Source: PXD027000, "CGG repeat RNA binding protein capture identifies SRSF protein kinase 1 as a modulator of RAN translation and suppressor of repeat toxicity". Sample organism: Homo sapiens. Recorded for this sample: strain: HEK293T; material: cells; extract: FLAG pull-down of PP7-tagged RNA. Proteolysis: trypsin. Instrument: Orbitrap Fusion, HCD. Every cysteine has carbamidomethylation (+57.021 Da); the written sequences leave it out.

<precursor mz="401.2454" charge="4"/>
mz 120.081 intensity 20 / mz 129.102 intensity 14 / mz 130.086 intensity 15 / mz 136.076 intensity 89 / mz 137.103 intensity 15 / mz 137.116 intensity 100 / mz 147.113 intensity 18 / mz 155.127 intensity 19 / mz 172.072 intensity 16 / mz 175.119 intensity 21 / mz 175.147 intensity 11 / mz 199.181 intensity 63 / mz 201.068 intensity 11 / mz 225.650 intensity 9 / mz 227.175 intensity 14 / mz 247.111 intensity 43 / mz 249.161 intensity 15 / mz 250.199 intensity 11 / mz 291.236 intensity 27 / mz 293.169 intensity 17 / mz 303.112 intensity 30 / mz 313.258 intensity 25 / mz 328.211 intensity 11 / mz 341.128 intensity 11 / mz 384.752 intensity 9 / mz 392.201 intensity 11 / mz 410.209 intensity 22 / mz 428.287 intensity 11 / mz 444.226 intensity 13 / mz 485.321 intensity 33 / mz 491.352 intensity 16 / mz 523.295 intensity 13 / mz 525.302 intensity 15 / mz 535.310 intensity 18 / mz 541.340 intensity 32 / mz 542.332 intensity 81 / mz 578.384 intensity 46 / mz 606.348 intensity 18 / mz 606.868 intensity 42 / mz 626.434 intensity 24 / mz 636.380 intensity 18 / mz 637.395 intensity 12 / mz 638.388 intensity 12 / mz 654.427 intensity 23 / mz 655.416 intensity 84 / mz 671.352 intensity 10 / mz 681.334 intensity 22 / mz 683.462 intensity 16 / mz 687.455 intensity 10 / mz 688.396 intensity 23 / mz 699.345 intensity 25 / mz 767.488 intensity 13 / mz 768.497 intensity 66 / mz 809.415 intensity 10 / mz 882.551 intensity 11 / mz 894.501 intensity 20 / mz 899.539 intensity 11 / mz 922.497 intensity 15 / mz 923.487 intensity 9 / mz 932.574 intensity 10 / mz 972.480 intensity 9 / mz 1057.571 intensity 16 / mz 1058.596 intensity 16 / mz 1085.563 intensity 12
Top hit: LLYNR(+10)PGTVSSLK(+8)K(+8)
Match confidence: confident, 99%
Modified residues: a heavy SILAC label on R5, a heavy SILAC label on K13 and a heavy SILAC label on K14; Formula: C53[13C]18H122N12[15N]8O20; Calculated mass: 1600.9511 Da; Matched intensity: 31%; Bonds covered: 7 of 13; Source protein: Protein DEK (DEK, P35659); Location: 112-125; Neutral mass: 1600.952 Da; Order taken from the database: N4-R5, P6-V9, S11-L12
Fragment matches:
- 136.076: imm Y
- 137.116: y1-H2O
- 155.127: y1
- 199.181: a2
- 227.175: b2
- 291.236: y2
- 444.226: int YNR(+10)
- 491.352: y4
- 578.384: y5
- 606.868: y11^2
- 688.396: y12^2
- 932.574: y9